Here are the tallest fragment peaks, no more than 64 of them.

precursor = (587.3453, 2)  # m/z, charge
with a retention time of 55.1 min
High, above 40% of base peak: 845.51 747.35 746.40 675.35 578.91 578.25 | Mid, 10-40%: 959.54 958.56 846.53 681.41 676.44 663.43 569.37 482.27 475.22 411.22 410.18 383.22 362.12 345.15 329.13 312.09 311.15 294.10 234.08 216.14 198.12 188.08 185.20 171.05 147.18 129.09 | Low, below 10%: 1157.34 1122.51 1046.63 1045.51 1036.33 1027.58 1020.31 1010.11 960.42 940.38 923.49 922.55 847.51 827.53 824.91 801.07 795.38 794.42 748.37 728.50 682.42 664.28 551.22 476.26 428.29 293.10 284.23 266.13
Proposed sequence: QSLVASLIQSK (prob. 0.99)
Mods: none
Chemical formula: C51H92N14O17
Monoisotopic mass: 1172.6765 Da
Precursor mass error: -0.4 ppm
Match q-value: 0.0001
Fragment assignments: 147.18 (y1), 234.08 (y2), 362.12 (y3), 475.22 (y4), 675.35 (y6), 746.40 (y7), 845.51 (y8), 958.56 (y9), 1045.51 (y10), 216.14 (b2), 329.13 (b3), 428.29 (b4), 940.38 (b9), 129.09 (y1-H2O), 345.15 (y3-NH3), 728.50 (y7-H2O), 827.53 (y8-H2O), 198.12 (b2-H2O), 311.15 (b3-H2O), 410.18 (b4-H2O), 411.22 (b4-NH3), 482.27 (b5-NH3), 681.41 (b7-H2O), 794.42 (b8-H2O), 922.55 (b9-H2O), 923.49 (b9-NH3), 188.08 (a2), 578.25 (precursor-H2O 2+), 476.26 (y4 isotope), 676.44 (y6 isotope), 747.35 (y7 isotope), 846.53 (y8 isotope), 959.54 (y9 isotope), 1046.63 (y10 isotope)

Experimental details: The sample comes from Xenopus laevis. Proteins were proteolysed with trypsin. Mass spectrometer Orbitrap Fusion, fragmentation HCD. Fragment masses are of low resolution, good to about 0.5 m/z.